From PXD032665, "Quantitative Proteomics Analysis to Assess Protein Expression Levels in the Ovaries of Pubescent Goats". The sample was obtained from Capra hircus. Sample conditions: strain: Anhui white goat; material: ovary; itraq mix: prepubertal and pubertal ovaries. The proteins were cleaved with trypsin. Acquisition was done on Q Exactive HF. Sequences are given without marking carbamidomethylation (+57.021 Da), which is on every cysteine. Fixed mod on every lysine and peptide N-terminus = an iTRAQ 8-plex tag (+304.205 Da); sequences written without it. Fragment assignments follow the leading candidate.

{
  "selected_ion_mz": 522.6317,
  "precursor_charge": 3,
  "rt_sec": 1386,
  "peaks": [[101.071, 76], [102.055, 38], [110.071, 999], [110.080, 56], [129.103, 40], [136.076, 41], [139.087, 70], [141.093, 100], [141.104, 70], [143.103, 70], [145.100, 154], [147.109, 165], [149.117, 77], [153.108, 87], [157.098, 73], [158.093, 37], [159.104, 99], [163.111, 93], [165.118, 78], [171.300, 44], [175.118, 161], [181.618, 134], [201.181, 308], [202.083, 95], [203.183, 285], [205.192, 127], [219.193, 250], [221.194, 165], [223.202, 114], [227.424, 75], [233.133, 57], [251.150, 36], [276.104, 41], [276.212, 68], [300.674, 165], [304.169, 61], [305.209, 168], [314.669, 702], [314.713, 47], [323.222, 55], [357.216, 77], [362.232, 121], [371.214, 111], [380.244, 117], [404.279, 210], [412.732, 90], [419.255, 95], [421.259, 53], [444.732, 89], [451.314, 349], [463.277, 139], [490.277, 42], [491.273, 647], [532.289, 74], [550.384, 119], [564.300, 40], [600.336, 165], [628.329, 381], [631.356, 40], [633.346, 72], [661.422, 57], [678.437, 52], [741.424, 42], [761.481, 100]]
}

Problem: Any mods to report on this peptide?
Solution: Yes, the peptide is modified: oxidation on M5.

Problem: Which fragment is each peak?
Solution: 451.314 -> y1, 550.384 -> y2, 678.437 -> y3, 362.232 -> b1, 491.273 -> b2, 628.329 -> b3, 314.669 -> b3++, 741.424 -> b4, 371.214 -> b4++, 444.732 -> b5++, 661.422 -> y3-NH3, 761.481 -> y4-CH4SO, 463.277 -> a2, 600.336 -> a3, 251.150 -> int HI, 101.071 -> Imm-Q, 102.055 -> Imm-E, 110.071 -> Imm-H, 305.209 -> cleaved tag

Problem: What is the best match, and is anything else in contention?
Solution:
- GEHIM[Oxidation]QVK (almost certain)

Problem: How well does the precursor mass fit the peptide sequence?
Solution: Error in ppm: -7.9 (calculated m/z 522.6358).